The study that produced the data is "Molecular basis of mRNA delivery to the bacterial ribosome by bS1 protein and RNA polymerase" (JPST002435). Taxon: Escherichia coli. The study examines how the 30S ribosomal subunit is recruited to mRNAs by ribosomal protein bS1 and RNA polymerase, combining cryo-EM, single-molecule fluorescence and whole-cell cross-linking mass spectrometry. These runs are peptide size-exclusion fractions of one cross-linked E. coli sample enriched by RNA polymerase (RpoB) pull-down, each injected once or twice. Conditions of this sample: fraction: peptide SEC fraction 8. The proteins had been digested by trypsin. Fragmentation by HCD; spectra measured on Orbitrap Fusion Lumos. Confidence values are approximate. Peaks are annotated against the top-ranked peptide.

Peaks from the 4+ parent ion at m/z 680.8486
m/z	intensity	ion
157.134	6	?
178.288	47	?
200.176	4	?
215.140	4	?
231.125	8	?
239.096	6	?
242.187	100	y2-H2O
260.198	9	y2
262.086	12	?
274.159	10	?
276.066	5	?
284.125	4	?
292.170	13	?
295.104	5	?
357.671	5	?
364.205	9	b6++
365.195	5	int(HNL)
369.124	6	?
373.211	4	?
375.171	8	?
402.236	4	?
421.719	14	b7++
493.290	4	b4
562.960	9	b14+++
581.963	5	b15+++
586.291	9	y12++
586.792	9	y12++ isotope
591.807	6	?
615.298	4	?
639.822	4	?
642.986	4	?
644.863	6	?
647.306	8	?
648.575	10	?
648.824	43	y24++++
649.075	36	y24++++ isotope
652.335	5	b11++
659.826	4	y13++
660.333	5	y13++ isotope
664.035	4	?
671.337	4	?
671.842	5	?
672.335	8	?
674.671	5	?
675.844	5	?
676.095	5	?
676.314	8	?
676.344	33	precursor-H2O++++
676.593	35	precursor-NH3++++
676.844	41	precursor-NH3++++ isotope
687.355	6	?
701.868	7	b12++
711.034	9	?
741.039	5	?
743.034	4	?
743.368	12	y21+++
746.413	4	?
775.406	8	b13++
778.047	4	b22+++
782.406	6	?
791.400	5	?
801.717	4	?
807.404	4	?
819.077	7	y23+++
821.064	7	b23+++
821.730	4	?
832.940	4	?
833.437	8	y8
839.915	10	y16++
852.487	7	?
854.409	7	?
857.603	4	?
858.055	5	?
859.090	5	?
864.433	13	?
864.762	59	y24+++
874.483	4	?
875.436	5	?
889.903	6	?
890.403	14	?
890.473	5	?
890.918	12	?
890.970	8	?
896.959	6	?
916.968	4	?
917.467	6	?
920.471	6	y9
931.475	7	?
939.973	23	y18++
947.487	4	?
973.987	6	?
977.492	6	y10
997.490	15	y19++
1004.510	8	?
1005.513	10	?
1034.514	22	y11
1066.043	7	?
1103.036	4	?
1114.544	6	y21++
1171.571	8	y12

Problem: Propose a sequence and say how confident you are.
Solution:
1. KHNLPHN[+0.9840]SLNFVFHGGSGSTAQEIK | secure, 98%